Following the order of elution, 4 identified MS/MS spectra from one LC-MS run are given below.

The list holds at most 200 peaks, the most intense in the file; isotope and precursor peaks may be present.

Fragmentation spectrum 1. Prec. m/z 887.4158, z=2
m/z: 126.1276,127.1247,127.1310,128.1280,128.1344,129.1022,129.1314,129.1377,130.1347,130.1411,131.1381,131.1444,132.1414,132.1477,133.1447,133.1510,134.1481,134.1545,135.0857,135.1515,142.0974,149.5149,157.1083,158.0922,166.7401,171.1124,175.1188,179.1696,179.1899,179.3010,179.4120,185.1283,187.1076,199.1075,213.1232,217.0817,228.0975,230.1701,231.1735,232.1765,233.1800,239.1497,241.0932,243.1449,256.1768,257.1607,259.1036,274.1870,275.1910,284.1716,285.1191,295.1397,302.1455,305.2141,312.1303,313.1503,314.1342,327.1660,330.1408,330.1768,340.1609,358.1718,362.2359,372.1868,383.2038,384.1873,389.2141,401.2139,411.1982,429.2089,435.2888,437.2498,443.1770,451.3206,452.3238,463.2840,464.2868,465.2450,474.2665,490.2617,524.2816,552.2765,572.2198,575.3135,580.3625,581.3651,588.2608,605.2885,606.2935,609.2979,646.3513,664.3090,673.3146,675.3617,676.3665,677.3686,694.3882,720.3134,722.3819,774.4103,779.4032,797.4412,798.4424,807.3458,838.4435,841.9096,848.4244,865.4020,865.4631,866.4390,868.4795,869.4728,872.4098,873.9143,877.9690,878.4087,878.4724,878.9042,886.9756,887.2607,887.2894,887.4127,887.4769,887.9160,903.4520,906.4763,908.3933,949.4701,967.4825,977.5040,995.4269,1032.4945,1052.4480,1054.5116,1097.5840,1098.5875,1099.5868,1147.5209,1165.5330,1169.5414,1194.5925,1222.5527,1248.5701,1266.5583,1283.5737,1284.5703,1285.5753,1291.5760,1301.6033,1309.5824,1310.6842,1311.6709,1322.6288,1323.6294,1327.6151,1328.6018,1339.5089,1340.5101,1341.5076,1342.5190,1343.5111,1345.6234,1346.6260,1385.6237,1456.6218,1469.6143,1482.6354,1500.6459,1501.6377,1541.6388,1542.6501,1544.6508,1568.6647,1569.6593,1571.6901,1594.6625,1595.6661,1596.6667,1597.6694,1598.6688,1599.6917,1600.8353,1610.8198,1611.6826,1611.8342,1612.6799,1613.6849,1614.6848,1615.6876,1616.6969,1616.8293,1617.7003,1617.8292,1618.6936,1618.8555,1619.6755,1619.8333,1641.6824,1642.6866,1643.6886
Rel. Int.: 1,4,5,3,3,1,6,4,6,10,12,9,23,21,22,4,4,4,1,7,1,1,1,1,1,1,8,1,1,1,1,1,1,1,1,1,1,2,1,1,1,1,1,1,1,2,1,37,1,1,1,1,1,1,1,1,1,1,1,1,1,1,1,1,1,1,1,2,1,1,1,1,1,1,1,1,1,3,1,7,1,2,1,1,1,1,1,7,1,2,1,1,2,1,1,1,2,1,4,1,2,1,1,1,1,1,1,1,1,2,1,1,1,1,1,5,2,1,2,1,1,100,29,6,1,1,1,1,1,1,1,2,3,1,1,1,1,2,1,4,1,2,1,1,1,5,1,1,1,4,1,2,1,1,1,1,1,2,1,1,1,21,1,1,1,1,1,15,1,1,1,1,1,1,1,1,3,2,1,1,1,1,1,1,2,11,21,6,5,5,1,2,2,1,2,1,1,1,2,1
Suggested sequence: (+304.21)-C(+57.02)SGLGSTSDDTDVR (99%)
Assignments: 126.13: reporter ion; 127.12: reporter ion; 127.13: reporter ion; 128.13: reporter ion; 128.13: reporter ion; 129.13: reporter ion; 129.14: reporter ion; 130.13: reporter ion; 130.14: reporter ion; 131.14: reporter ion; 131.14: reporter ion; 132.14: reporter ion; 132.15: reporter ion; 133.14: reporter ion; 133.15: reporter ion; 134.15: reporter ion; 134.15: reporter ion; 135.15: reporter ion; 157.11: y_1-H2O; 158.09: y_1-NH3; 171.11: int GL; 175.12: y_1; 217.08: int DT; 256.18: y_2-H2O; 257.16: y_2-NH3; 274.19: y_2; 275.19: y_2 iso1; 305.21: whole tag; 372.19: y_3-NH3; 389.21: y_3; 437.25: a_1; 465.25: b_1; 490.26: y_4; 524.28: a_2; 552.28: b_2; 588.26: y_5-NH3; 605.29: y_5; 606.29: y_5 iso1; 609.30: b_3; 694.39: a_4; 720.31: y_6; 722.38: b_4; 779.40: b_5; 807.35: y_7; 838.44: a_6; 848.42: b_6-H2O; 866.44: b_6; 878.41: precursor-H2O++; 878.90: precursor-H2O++ iso1; 887.41: precursor++; 887.92: precursor++ iso1; 908.39: y_8; 949.47: b_7-H2O; 967.48: b_7; 995.43: y_9; 1052.45: y_10; 1054.51: b_8; 1147.52: y_11-H2O; 1165.53: y_11; 1169.54: b_9; 1222.55: y_12; 1266.56: b_10-H2O; 1284.57: b_10; 1285.58: b_10 iso1; 1291.58: y_13-H2O; 1309.58: y_13; 1385.62: b_11; 1482.64: b_12-H2O; 1500.65: b_12; 1501.64: b_12 iso1

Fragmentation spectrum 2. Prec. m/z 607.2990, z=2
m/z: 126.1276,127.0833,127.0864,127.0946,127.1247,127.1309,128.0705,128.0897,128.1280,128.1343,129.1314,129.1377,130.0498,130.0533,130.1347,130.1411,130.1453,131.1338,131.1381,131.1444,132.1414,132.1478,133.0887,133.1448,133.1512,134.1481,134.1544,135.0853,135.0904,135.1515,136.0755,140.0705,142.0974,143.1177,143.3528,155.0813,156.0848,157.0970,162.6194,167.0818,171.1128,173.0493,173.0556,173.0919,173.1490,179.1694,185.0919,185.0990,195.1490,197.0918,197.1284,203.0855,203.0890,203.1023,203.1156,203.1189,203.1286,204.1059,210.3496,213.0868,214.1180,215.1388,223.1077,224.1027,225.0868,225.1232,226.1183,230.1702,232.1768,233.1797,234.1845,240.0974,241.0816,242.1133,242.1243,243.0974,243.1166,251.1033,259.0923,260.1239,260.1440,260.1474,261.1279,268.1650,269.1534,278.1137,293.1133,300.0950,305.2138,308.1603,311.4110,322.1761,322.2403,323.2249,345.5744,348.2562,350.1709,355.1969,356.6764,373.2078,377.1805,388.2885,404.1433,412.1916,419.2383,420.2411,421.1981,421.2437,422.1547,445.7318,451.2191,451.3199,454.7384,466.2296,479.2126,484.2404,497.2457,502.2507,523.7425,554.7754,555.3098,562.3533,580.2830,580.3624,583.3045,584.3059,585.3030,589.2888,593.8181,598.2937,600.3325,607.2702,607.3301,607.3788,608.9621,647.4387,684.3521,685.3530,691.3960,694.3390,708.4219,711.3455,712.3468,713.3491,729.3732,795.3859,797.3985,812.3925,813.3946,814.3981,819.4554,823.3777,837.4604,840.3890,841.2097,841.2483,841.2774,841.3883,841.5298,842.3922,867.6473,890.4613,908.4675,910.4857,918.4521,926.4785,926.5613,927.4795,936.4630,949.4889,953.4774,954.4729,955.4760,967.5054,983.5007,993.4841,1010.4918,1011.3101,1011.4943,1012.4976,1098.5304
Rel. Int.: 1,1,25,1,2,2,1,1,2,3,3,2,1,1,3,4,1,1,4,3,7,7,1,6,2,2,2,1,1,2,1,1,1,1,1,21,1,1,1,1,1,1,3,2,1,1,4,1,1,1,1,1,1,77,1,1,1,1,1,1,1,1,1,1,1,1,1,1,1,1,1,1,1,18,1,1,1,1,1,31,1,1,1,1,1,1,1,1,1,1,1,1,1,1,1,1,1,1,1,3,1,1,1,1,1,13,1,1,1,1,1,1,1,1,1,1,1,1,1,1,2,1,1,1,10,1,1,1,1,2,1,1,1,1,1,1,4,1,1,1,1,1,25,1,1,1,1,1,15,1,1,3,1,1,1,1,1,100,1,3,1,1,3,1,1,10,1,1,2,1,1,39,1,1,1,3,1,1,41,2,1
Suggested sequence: (+304.21)-DYEEIGPS (99%)
Assignments: 126.13: reporter ion; 127.09: int GP-CO; 127.12: reporter ion; 127.13: reporter ion; 128.13: reporter ion; 128.13: reporter ion; 129.13: reporter ion; 129.14: reporter ion; 130.13: reporter ion; 130.14: reporter ion; 130.15: reporter ion; 131.13: reporter ion; 131.14: reporter ion; 131.14: reporter ion; 132.14: reporter ion; 132.15: reporter ion; 133.14: reporter ion; 133.15: reporter ion; 134.15: reporter ion; 134.15: reporter ion; 135.15: reporter ion; 136.08: immonium Y; 143.12: int IG-CO; 155.08: int GP; 156.08: int GP iso1; 171.11: int IG; 185.09: y_2-H2O; 203.10: y_2; 241.08: int EE-H2O; 242.11: y_3-H2O; 243.12: y_3-H2O iso1; 259.09: int EE; 260.12: y_3; 261.13: y_3 iso1; 268.17: int IGP; 293.11: int YE; 305.21: whole tag; 355.20: y_4-H2O; 373.21: y_4; 404.14: int YEE-H2O; 420.24: b_1; 421.24: b_1 iso1; 422.15: int YEE; 484.24: y_5-H2O; 502.25: y_5; 555.31: a_2; 583.30: b_2; 584.31: b_2 iso1; 598.29: precursor-H2O++; 684.35: a_3; 685.35: a_3 iso1; 694.34: b_3-H2O; 712.35: b_3; 713.35: b_3 iso1; 813.39: a_4; 814.40: a_4 iso1; 823.38: b_4-H2O; 841.39: b_4; 842.39: b_4 iso1; 926.48: a_5; 927.48: a_5 iso1; 936.46: b_5-H2O; 954.47: b_5; 955.48: b_5 iso1; 983.50: a_6; 993.48: b_6-H2O; 1011.49: b_6; 1012.50: b_6 iso1

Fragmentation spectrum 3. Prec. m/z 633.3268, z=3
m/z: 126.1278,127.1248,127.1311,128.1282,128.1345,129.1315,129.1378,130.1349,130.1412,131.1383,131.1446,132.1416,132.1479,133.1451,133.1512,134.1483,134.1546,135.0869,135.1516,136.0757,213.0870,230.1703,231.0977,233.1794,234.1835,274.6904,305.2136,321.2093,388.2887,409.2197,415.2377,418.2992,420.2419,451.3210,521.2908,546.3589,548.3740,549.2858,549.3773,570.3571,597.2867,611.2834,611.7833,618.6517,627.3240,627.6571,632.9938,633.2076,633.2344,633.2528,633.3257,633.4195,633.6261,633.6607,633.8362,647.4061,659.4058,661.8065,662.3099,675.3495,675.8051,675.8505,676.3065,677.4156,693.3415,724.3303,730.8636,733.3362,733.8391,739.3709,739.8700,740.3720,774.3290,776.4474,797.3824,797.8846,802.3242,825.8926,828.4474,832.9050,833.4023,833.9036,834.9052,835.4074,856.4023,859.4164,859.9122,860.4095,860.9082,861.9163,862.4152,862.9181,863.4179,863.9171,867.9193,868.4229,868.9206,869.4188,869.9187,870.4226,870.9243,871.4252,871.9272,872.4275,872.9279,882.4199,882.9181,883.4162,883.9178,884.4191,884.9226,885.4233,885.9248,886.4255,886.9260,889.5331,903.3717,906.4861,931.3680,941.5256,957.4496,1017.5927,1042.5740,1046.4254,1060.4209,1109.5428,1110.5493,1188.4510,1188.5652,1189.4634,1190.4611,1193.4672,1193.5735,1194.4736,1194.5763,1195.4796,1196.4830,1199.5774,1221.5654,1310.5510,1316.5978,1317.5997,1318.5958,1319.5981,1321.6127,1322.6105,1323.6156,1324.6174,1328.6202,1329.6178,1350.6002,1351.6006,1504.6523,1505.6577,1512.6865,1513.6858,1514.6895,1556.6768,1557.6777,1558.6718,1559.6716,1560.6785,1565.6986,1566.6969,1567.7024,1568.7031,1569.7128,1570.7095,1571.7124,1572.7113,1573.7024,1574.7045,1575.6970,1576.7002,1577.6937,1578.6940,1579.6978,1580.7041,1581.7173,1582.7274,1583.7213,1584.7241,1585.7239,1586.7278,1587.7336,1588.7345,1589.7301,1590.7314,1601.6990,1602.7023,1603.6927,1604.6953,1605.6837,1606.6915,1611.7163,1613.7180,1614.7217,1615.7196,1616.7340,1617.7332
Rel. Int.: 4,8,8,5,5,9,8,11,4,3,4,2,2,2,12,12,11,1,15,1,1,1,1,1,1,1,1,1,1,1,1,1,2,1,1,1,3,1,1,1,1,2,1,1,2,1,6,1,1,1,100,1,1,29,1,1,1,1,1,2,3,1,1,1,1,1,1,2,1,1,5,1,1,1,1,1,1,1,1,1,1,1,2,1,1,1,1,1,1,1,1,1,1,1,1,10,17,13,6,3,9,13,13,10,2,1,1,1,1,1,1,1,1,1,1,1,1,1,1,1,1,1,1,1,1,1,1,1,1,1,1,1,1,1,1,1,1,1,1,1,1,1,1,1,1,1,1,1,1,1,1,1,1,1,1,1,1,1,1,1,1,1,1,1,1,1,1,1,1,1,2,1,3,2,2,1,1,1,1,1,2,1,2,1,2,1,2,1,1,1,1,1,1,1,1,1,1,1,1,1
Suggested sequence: (+304.21)-DEGSYTLEEPK(+304.21) with a sodium ion in place of a proton (+21.982 Da); the site is not settled (90%)
Assignments: 126.13: reporter ion; 127.12: reporter ion; 127.13: reporter ion; 128.13: reporter ion; 128.13: reporter ion; 129.13: reporter ion; 129.14: reporter ion; 130.13: reporter ion; 130.14: reporter ion; 131.14: reporter ion; 131.14: reporter ion; 132.14: reporter ion; 132.15: reporter ion; 133.15: reporter ion; 133.15: reporter ion; 134.15: reporter ion; 134.15: reporter ion; 135.15: reporter ion; 136.08: immonium Y; 274.69: y_2++; 305.21: whole tag; 420.24: b_1; 451.32: y_1; 521.29: a_2; 548.37: y_2; 549.29: b_2; 549.38: y_2 iso1; 627.32: precursor-H2O+++; 627.66: precursor-H2O+++ iso1; 633.33: precursor+++; 633.66: precursor+++ iso1; 659.41: y_3-H2O; 675.35: y_9++; 675.85: y_9++ iso1; 677.42: y_3; 693.34: b_4; 730.86: y_10-H2O++; 739.87: y_10++; 740.37: y_10++ iso1; 828.45: y_4; 856.40: b_5; 941.53: y_5; 957.45: b_6; 1042.57: y_6; 1221.57: b_8; 1322.61: a_9; 1323.62: a_9 iso1; 1324.62: a_9 iso2; 1350.60: b_9; 1351.60: b_9 iso1

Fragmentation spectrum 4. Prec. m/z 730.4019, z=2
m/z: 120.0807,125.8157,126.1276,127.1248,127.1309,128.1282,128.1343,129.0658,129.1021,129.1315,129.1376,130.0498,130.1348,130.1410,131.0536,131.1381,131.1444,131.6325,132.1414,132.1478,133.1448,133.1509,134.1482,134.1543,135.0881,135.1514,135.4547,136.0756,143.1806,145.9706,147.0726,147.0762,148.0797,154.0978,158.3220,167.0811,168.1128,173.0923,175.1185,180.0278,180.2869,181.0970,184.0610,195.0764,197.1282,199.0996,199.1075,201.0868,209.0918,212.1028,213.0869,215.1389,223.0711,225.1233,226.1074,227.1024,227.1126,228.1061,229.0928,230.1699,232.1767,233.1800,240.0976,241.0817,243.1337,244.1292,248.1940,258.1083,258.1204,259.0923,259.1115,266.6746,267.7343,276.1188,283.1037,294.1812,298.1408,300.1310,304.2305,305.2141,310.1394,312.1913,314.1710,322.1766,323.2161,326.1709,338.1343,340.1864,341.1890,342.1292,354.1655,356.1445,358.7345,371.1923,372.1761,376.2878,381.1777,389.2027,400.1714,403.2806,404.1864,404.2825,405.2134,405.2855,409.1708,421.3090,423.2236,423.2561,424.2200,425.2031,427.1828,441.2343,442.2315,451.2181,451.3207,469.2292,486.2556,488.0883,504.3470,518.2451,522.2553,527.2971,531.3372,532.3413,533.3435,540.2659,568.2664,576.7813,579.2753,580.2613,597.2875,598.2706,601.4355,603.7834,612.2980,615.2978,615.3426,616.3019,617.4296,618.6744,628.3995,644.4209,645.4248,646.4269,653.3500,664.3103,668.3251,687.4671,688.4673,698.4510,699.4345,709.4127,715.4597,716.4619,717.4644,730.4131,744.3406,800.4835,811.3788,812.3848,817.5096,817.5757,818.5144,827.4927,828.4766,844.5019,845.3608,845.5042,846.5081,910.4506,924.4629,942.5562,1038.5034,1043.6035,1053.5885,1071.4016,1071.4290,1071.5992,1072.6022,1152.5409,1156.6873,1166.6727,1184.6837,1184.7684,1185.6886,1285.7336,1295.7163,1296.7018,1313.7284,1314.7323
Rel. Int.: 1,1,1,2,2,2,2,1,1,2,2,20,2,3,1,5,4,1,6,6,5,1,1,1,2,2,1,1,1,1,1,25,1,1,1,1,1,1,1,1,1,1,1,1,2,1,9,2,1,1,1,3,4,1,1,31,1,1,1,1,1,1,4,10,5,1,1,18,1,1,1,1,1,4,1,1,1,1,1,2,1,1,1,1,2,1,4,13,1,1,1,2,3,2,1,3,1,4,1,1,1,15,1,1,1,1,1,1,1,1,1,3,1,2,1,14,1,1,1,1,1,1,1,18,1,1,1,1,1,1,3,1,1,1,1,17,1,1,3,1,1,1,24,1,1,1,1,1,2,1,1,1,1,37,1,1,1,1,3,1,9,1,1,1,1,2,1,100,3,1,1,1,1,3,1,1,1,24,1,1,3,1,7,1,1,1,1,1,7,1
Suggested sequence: (+304.21)-VQLAEPELEQ (99%)
Assignments: 126.13: reporter ion; 127.12: reporter ion; 127.13: reporter ion; 128.13: reporter ion; 128.13: reporter ion; 129.07: y_1-H2O; 129.13: reporter ion; 129.14: reporter ion; 130.13: reporter ion; 130.14: reporter ion; 131.14: reporter ion; 131.14: reporter ion; 132.14: reporter ion; 132.15: reporter ion; 133.14: reporter ion; 133.15: reporter ion; 134.15: reporter ion; 134.15: reporter ion; 135.15: reporter ion; 147.08: y_1; 148.08: y_1 iso1; 173.09: int AE-CO; 199.11: int EP-CO; 201.09: int AE; 209.09: int EP-H2O; 215.14: int EL-CO; 225.12: int EL-H2O; 227.10: int EP; 228.11: int EP iso1; 243.13: int EL; 258.11: y_2-H2O; 259.09: y_2-NH3; 259.11: y_2-H2O iso1; 276.12: y_2; 298.14: int AEP; 305.21: whole tag; 314.17: int LAE; 322.18: int PEL-H2O; 338.13: int EPE-H2O; 340.19: int PEL; 341.19: int PEL iso1; 356.14: int EPE; 371.19: y_3-H2O; 372.18: y_3-NH3; 376.29: a_1; 389.20: y_3; 404.28: b_1; 405.29: b_1 iso1; 427.18: int AEPE; 442.23: int QLAE; 469.23: int EPEL; 504.35: a_2; 518.25: y_4; 532.34: b_2; 533.34: b_2 iso1; 597.29: y_5-H2O; 598.27: y_5-NH3; 615.30: y_5; 616.30: y_5 iso1; 617.43: a_3; 628.40: b_3-NH3; 645.42: b_3; 646.43: b_3 iso1; 688.47: a_4; 698.45: b_4-H2O; 699.43: b_4-NH3; 716.46: b_4; 717.46: b_4 iso1; 744.34: y_6; 817.51: a_5; 818.51: a_5 iso1; 827.49: b_5-H2O; 828.48: b_5-NH3; 845.50: b_5; 846.51: b_5 iso1; 910.45: y_8-H2O; 942.56: b_6; 1038.50: y_9-H2O; 1043.60: a_7; 1053.59: b_7-H2O; 1071.60: b_7; 1072.60: b_7 iso1; 1156.69: a_8; 1166.67: b_8-H2O; 1184.68: b_8; 1185.69: b_8 iso1; 1285.73: a_9; 1295.72: b_9-H2O; 1296.70: b_9-NH3; 1313.73: b_9; 1314.73: b_9 iso1

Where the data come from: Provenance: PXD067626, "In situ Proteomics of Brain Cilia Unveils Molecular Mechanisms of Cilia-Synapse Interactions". The sample analysed here came from Mus musculus. The sample: extract: streptavidin-enriched biotinylated proteins; fraction: fraction 1. Peptides were produced with trypsin as the protease. MS/MS fragmentation: HCD.